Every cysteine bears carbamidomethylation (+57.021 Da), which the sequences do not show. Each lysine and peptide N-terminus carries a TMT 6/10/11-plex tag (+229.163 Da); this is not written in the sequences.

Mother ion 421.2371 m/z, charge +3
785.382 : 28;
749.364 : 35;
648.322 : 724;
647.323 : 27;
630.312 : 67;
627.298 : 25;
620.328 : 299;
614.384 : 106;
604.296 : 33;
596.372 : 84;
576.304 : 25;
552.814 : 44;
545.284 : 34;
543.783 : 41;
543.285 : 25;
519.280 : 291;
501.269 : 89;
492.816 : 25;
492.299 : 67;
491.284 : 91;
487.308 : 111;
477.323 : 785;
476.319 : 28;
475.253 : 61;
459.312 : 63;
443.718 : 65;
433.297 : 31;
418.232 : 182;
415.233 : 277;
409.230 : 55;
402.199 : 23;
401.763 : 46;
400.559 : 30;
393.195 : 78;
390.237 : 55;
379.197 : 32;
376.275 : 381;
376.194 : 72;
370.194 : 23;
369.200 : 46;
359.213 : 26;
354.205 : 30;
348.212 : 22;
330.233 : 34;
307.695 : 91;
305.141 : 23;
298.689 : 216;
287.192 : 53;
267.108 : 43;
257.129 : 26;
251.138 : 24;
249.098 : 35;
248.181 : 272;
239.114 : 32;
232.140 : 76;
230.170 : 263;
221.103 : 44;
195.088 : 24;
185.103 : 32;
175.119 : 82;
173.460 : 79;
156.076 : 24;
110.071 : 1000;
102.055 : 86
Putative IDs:
- GMTEHTK (almost certain, 99%)
Monoisotopic mass: 1260.6902 Da; Explained intensity: 76%; Backbone bonds with an ion: 6 of 6; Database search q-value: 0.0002; Species: Homo sapiens; Order not fixed by the main ion series: none
Peak annotations: 102.055 is imm. E, 110.071 is imm. H, 221.103 is internal HT-H2O, 230.170 is intact tag, 239.114 is internal HT, 249.098 is internal EH-H2O, 267.108 is internal EH, 287.192 is b1, 298.689 is y3-H2O(2+), 307.695 is y3(2+), 376.275 is y1, 390.237 is a2, 393.195 is b5(2+), 415.233 is parent-H2O(3+), 418.232 is b2, 443.718 is b6(2+), 459.312 is y2-H2O, 477.323 is y2, 491.284 is a3, 501.269 is b3-H2O, 519.280 is b3, 596.372 is y3-H2O, 614.384 is y3, 620.328 is a4, 630.312 is b4-H2O, 648.322 is b4, 785.382 is b5

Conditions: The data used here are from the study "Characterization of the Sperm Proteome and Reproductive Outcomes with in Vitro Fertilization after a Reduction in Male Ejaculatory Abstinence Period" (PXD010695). The sample was taken from Homo sapiens. Sample details: material: sperm from semen; clinical group: normal. The protease here was trypsin. Tandem mass spectra were obtained on Orbitrap Fusion by means of HCD fragmentation.